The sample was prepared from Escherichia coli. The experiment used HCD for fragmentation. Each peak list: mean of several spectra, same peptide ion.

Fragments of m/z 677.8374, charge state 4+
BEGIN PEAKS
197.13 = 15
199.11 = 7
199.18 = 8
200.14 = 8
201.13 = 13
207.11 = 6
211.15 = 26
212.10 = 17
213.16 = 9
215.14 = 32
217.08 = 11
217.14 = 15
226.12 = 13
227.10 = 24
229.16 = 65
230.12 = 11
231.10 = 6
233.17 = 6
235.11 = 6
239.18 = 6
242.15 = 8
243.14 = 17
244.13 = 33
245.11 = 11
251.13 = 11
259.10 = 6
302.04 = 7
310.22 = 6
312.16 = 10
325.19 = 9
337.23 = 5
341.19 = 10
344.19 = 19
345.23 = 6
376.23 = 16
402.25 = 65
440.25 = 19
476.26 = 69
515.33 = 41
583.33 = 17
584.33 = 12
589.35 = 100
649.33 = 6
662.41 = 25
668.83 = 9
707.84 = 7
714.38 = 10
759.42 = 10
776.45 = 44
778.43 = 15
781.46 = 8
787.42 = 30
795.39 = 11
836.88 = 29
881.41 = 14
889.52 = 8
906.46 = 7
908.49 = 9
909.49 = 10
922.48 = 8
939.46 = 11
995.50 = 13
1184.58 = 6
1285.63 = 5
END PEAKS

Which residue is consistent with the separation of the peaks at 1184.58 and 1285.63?
The gap amounts to 101.05; the matching residue is threonine (T) at residue mass 101.05.

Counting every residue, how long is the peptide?
Residues: 22.

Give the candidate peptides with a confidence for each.
1. MFKEKLEDYTEEEFLNFLGGLR (99%)

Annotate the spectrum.
y3 = 345.23 | y4 = 402.25 | y5 = 515.33 | y6 = 662.41 | y7 = 776.45 | y8 = 889.52 | y10^2 = 583.33 | b9 = 1184.58 | b10 = 1285.63 | b11^2 = 707.84 | b13^2 = 836.88 | b6-H2O = 759.42 | a2 = 251.13

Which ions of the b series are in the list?
b9, b10, b11 and b13.